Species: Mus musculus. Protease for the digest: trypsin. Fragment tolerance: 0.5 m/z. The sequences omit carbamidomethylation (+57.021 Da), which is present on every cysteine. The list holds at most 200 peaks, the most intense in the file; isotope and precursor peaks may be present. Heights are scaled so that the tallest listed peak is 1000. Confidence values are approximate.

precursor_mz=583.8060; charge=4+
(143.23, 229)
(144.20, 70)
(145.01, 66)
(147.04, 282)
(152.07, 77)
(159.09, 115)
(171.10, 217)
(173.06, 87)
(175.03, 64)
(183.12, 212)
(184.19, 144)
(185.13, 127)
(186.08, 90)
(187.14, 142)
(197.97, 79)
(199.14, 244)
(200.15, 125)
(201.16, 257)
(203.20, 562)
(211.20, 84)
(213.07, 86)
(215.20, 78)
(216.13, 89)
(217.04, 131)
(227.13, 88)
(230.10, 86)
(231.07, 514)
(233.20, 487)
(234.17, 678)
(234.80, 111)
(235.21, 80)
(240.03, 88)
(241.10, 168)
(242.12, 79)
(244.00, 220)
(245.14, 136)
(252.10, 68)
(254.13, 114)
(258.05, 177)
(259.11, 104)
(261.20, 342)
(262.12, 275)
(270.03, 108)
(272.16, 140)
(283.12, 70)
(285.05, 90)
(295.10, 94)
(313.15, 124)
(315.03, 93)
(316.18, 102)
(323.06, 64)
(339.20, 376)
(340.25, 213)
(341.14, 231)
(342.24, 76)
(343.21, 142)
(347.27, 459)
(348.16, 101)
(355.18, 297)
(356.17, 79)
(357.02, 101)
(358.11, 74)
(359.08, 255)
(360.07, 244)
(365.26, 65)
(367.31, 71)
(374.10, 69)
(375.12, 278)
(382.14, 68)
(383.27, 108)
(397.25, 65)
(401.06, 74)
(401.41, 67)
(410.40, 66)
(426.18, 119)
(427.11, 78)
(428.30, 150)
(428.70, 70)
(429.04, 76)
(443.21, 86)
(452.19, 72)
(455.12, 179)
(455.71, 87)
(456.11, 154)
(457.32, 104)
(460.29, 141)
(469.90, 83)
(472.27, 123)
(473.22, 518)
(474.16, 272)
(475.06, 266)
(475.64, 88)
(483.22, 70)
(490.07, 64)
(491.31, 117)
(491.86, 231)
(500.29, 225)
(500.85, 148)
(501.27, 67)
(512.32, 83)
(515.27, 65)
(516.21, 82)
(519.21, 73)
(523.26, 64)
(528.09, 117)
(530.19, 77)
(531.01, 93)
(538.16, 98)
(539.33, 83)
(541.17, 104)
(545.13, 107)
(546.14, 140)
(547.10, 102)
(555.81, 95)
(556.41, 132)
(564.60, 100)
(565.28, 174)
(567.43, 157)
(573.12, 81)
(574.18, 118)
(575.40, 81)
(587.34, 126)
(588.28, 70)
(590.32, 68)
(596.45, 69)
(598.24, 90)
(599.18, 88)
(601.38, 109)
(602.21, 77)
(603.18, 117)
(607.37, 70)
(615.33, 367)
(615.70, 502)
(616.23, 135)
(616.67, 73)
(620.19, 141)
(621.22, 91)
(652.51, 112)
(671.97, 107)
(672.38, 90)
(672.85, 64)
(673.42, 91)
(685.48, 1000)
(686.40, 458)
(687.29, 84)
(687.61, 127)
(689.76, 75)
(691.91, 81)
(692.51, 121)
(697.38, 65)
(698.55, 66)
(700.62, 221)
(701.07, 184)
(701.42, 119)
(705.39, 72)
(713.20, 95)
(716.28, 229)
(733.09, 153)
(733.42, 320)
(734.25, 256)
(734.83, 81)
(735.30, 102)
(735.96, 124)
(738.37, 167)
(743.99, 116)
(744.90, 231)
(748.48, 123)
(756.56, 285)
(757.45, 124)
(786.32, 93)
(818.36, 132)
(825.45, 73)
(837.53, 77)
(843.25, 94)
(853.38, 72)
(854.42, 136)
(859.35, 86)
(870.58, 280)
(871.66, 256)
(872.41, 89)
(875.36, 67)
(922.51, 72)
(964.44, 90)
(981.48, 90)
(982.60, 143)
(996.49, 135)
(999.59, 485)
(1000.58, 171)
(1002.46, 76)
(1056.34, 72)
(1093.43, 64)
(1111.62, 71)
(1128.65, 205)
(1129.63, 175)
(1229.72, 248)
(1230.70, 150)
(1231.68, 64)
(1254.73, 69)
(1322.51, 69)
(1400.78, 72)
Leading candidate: IFNN(+0.98)GADLSGITEENAPLKLSK (good, 85%); or IFN(+0.98)NGADLSGITEENAPLKLSK (speculative, 10%)
Modifications: deamidation on N4 | Molecular formula: C102H166N26O36 | Precursor mass error: -0.4 ppm | Backbone bonds with an ion: 14 of 21 | Observed mass: 2331.195 Da | Order not shown by the fragments: I1-F2, N3-D7, P17-K19
What each peak is (best match):
| m/z | ion |
|---|---|
| 147.04 | y1 |
| 216.13 | y2-H2O |
| 233.20 | a2 |
| 234.17 | y2 |
| 261.20 | b2 |
| 347.27 | y3 |
| 472.27 | b4-H2O |
| 473.22 | b4-NH3 |
| 615.70 | y11++ |
| 671.97 | y12++ |
| 685.48 | y6 |
| 686.40 | y6 M+1 |
| 700.62 | y13++ |
| 716.28 | b7-NH3 |
| 733.42 | b7 |
| 743.99 | y14++ |
| 756.56 | y7 |
| 757.45 | y7 M+1 |
| 870.58 | y8 |
| 982.60 | y9-NH3 |
| 999.59 | y9 |
| 1000.58 | y9 M+1 |
| 1111.62 | y10-NH3 |
| 1128.65 | y10 |
| 1129.63 | y10 M+1 |
| 1229.72 | y11 |
| 1230.70 | y11 M+1 |